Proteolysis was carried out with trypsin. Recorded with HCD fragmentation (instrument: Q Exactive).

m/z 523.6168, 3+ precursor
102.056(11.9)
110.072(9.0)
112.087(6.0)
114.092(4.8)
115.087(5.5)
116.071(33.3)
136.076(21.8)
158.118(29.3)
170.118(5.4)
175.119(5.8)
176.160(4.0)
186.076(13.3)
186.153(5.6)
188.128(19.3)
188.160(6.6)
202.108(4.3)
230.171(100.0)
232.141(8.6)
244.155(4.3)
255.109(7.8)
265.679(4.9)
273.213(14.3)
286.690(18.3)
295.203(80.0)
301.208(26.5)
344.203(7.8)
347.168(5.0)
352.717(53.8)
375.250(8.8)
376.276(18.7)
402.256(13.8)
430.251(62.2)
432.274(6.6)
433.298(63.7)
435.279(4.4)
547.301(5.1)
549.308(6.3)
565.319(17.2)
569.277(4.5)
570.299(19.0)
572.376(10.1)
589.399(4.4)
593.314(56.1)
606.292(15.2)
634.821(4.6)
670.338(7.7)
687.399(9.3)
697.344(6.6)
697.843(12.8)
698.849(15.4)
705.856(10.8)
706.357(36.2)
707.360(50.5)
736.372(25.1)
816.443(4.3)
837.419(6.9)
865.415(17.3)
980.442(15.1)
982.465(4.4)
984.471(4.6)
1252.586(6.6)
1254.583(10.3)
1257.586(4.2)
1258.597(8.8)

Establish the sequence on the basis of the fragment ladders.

The precursor, m/z 523.6168 with charge state 3+, has neutral mass 1567.829 Da.

Here is the y series, read from the C-terminus and starting from water plus a proton (19.018):
y1 376.276: +357.258 = K(+229.16)
y2 433.298: +57.022 = G
y3 589.399: +156.101 = R
Step from the final y ion to the whole peptide (MH+): 979.44 = a gap of unknown composition

We read the b series from the N-terminus, starting from a proton (1.007):
b1 301.208: +300.201 = A with the terminal +229.16
b2 430.251: +129.043 = E
b3 593.314: +163.063 = Y
b4 736.372: +143.058 = E(+14.02)
b5 865.415: +129.043 = E
b6 980.442: +115.027 = D
MH+ minus water minus the last b ion: 570.38 = a gap of unknown composition

matched_peptide = [TMT6plex]-AEYE[Methyl]EDRGK[TMT6plex]; calculated_mass = 1567.825 Da.

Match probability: 0.90
Peaks accounted for:
mz,ion
230.171,tag ion
295.203,y3^2+
433.298,y2
430.251,b2
593.314,b3
352.717,y4^2+
301.208,b1
736.372,b4
136.076,imm Y
570.299,y7^2+
376.276,y1
286.690,y3-NH3^2+
865.415,b5
565.319,a3
980.442,b6
273.213,a1
402.256,a2
102.056,imm E
572.376,y3-NH3
687.399,y4-NH3
344.203,y4-NH3^2+
837.419,a5
112.087,imm R-NH3
634.821,y8^2+
589.399,y3
816.443,y5-NH3